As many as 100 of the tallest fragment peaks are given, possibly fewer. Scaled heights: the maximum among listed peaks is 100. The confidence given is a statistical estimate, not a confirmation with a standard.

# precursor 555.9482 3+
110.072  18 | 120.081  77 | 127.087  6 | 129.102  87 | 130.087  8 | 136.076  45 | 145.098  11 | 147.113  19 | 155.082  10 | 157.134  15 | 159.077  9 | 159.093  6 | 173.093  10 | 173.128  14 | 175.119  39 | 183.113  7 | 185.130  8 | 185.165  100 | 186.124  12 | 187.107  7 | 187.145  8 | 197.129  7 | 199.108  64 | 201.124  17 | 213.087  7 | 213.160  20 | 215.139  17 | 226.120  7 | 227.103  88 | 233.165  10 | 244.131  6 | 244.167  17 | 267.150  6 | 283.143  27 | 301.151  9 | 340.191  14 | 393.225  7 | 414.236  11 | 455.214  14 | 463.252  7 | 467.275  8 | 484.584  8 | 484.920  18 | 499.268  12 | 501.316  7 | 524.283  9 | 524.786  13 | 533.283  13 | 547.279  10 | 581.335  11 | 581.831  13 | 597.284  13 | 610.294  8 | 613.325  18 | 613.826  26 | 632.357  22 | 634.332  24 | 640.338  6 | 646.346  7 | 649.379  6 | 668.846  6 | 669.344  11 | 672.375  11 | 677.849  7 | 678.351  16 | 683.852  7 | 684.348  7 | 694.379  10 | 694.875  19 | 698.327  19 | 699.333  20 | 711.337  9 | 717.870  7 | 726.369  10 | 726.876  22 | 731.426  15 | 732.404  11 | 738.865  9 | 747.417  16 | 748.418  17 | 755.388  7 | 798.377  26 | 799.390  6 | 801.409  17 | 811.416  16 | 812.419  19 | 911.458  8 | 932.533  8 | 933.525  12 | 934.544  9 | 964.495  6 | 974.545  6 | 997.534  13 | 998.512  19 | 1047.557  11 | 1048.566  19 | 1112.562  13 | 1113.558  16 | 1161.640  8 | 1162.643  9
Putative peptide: ATQEDFDKVMQVVR
Assignment confidence: 0.90
PTMs: none; Theoretical neutral mass: 1664.8192 Da; Precursor error: +2.1 ppm; Matched intensity: 15%; Cleavages seen: 7 of 13; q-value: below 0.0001; Protein's organism: Homo sapiens; Neutral mass: 1664.823 Da; Order taken from the database: A1-T2, E4-F6, D7-K8, Q11-V13
Peak assignments: 175.119 -> y1, 501.316 -> y4, 632.357 -> y5, 731.426 -> y6, 974.545 -> y8, 173.093 -> b2, 301.151 -> b3, 738.865 -> y12-NH3^2, 155.082 -> b2-H2O, 283.143 -> b3-H2O, 145.098 -> a2, 120.081 -> Imm-F

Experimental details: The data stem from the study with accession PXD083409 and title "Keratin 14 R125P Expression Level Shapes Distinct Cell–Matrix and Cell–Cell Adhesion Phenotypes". The sample was sourced from Homo sapiens. Conditions of this sample: material: integrin adhesion complexes from keratinocytes; time: 72 h culture; extract: DTBP-crosslinked integrin adhesion complex isolation, in-gel trypsin digestion. The peptides come from proteins digested with trypsin. Data were collected on Q Exactive HF.